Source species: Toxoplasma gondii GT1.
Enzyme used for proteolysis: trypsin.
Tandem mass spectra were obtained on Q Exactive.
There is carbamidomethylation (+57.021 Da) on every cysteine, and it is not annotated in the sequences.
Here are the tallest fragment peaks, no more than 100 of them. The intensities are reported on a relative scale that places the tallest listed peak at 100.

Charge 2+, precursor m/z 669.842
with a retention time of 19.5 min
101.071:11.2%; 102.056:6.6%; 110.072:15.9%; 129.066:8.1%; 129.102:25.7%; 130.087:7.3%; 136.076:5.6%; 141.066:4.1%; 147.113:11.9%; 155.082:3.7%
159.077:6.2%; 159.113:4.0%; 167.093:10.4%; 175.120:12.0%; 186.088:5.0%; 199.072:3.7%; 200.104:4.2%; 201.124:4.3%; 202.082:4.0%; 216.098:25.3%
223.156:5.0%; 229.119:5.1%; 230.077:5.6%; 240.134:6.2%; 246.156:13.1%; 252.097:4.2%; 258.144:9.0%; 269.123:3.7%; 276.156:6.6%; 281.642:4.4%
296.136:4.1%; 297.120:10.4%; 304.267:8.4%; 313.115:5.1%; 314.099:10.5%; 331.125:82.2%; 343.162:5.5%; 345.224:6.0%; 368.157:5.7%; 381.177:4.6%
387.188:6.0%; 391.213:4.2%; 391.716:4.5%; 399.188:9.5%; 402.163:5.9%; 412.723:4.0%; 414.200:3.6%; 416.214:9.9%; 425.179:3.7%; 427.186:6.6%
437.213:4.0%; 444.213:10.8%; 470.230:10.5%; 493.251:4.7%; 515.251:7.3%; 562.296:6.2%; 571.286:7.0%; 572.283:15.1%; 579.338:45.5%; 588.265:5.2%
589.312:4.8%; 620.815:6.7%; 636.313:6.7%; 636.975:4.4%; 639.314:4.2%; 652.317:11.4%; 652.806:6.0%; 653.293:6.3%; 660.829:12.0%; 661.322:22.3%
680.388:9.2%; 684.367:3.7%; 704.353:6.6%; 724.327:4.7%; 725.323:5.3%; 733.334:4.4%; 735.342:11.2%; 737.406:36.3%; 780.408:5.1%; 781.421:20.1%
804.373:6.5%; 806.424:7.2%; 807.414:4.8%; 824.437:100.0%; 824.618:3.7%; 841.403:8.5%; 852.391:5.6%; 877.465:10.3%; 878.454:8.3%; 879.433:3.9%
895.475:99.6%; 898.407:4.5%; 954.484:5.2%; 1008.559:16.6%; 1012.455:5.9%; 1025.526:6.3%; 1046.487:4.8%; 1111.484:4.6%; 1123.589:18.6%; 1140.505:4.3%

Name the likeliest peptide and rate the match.
#1 TNDLASGTPHVAR	near certain

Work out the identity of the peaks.
y(1) 175.120; y(2) 246.156; y(3) 345.224; y(5) 579.338; y(6) 680.388; y(7) 737.406; y(8) 824.437; y(8)++ 412.723; y(9) 895.475; y(10) 1008.559; y(11) 1123.589; y(11)++ 562.296; b(2) 216.098; b(3) 331.125; b(4) 444.213; b(5) 515.251; y(8)-H2O 806.424; y(8)-NH3 807.414; y(9)-H2O 877.465; y(9)-NH3 878.454; b(2)-NH3 199.072; b(3)-H2O 313.115; b(3)-NH3 314.099; b(4)-NH3 427.186; a(4) 416.214; int AS-H2O 141.066; int AS 159.077; int DL-CO 201.124; int ND-CO 202.082; int DL 229.119; int ND 230.077; int NDL 343.162; int DLAS 387.188; int NDLA 414.200; imm H 110.072

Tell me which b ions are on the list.
b2, b3, b4 and b5.

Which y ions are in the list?
y1, y2, y3, y5, y6, y7, y8, y9, y10 and y11.